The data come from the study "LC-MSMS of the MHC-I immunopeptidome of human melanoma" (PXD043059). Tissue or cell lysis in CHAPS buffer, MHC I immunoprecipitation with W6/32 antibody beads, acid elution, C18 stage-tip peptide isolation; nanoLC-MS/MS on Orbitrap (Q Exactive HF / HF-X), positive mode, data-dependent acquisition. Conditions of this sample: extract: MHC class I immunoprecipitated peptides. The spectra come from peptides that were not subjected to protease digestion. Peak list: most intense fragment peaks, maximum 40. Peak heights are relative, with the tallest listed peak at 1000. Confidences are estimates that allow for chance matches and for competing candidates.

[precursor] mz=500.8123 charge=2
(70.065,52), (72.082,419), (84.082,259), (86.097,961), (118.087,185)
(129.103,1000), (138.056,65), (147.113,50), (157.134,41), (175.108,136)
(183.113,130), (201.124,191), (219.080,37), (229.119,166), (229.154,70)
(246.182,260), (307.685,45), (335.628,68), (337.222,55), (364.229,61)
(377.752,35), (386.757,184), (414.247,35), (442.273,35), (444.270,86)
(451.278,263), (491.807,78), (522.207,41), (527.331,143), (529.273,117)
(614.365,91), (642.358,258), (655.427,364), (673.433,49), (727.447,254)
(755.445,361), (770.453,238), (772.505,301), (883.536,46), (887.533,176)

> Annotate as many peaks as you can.
118.087 is y1, 246.182 is y2, 772.505 is y7, 386.757 is y7^2+, 887.533 is y8, 444.270 is y8^2+, 229.119 is b2, 529.273 is b5, 642.358 is b6, 755.445 is b7, 883.536 is b8, 442.273 is b8^2+, 229.154 is y2-NH3, 377.752 is y7-H2O^2+, 201.124 is a2, 614.365 is a6, 727.447 is a7, 491.807 is prec-H2O^2+, 414.247 is int GSRL, 72.082 is imm V, 84.082 is imm K-NH3, 86.097 is imm L/I

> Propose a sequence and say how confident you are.
LDGSRLIKV
Confidence in the match: 99%